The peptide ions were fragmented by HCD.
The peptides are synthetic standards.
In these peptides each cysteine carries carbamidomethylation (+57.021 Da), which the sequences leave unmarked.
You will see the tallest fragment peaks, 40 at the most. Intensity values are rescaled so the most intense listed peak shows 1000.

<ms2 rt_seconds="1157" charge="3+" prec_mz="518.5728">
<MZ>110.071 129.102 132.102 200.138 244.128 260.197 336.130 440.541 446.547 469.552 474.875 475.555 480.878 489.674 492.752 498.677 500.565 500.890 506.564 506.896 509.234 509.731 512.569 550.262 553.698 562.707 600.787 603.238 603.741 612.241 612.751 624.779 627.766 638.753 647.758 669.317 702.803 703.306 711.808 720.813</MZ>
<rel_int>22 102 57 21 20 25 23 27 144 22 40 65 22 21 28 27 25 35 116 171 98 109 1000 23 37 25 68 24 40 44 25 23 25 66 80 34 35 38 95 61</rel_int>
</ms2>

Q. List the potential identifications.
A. ESHTDCEHQVAKL
Chance of being right: 99%

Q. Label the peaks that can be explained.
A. Imm-H 110.071, y1 132.102, internal AK 200.138, y2 260.197, b3-H2O 336.130, y11+++ 446.547, y12+++ 475.555, b8-H2O++ 489.674, y8++ 492.752, b8++ 498.677, precursor-H2O+++ 512.569, y9++ 550.262, b9-H2O++ 553.698, b9++ 562.707, y10++ 600.787, b10-H2O++ 603.238, b10++ 612.241, b11-H2O++ 638.753, b11++ 647.758, y11++ 669.317, b12-H2O++ 702.803, b12-H2O++ isotope 703.306, b12++ 711.808